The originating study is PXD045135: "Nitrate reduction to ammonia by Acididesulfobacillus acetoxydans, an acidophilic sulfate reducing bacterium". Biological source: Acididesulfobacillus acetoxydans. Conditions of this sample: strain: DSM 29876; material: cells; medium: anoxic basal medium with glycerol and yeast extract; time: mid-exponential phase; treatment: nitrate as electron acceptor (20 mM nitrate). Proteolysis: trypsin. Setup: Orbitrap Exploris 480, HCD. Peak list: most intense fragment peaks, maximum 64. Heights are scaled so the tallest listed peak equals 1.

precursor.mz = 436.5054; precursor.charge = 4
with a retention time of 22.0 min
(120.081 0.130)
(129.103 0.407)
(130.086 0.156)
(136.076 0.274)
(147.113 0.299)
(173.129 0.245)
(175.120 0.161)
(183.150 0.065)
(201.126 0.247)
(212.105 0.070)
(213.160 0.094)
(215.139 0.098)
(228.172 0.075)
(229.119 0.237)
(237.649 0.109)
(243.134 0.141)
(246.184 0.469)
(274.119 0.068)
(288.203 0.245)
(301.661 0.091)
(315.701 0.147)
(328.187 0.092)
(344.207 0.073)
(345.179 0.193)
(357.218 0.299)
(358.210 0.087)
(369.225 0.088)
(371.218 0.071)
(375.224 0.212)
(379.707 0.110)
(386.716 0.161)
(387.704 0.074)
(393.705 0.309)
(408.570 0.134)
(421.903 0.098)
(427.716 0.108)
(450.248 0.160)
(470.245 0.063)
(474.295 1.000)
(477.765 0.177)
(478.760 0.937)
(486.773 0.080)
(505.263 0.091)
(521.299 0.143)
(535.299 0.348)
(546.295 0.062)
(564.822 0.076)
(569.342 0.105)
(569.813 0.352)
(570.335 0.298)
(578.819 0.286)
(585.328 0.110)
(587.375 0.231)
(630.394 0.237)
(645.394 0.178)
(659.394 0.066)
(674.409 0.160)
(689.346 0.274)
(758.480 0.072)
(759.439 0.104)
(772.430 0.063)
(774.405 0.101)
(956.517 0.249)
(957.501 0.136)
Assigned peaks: 129.103 = y_1-H2O | 130.086 = y_1-NH3 | 147.113 = y_1 | 173.129 = internal LS-CO | 201.126 = internal LS | 212.105 = internal PN | 213.160 = internal IV | 228.172 = y_2-H2O | 229.119 = internal VE | 237.649 = y_4²⁺ | 246.184 = y_2 | 328.187 = internal VEV | 345.179 = b_6²⁺ | 357.218 = y_3-H2O | 375.224 = y_3 | 393.705 = b_7²⁺ | 450.248 = b_8²⁺ | 470.245 = b_9-NH3²⁺ | 474.295 = y_4 | 478.760 = b_9²⁺ | 505.263 = internal HRPN | 535.299 = b_10²⁺ | 569.813 = b_11-H2O²⁺ | 578.819 = b_11²⁺ | 587.375 = y_5 | 674.409 = y_6 | 689.346 = b_6 | 956.517 = b_9
Sequence: SPHRPNPIGLSIVEVK, 99%
Modified residues: none | Chemical formula: C78H131N23O22 | Mass error: +4.9 ppm | Matched intensity: 63% | From protein: Uncharacterized domain UPF0066, YaeB-like domain (DEACI_1298, A0A8S0Y2D2) | Species: Acididesulfobacillus acetoxydans | Neutral mass: 1741.992 Da | Stretches of unproven order: S1-N6